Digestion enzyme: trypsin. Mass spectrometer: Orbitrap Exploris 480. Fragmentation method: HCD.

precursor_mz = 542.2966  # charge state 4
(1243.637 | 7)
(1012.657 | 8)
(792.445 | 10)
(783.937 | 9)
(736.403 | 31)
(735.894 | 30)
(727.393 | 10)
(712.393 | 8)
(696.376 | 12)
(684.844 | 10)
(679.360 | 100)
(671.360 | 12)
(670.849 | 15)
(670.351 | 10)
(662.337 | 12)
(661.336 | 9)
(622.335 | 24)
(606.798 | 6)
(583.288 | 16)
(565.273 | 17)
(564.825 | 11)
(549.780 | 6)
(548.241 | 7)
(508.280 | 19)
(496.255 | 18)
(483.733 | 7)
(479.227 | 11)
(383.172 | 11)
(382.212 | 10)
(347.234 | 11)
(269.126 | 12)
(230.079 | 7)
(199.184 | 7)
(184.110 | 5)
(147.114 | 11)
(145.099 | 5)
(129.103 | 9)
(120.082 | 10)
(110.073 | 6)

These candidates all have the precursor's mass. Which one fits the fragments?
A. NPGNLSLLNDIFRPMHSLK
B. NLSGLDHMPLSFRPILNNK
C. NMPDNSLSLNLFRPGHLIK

NPGNLSLLNDIFRPMHSLK, candidate A. Series b and y, matched ions: 14 for A, 3 for B and 1 for C.

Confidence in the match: 0.98
Matched peaks:
679.36 → y11++
735.89 → y12++
622.34 → y10++
508.28 → y8++
496.26 → b5
565.27 → b6-H2O
583.29 → b6
670.85 → y11-NH3++
269.13 → b3
696.38 → b7
564.83 → y9++
347.23 → y3
383.17 → b4
479.23 → b5-NH3
147.11 → y1
792.45 → y13++
382.21 → int PGNL
727.39 → y12-NH3++
120.08 → immonium F
670.35 → y11-H2O++
783.94 → y13-NH3++
129.10 → y1-H2O
712.39 → y6
230.08 → int ND
110.07 → immonium H
184.11 → a2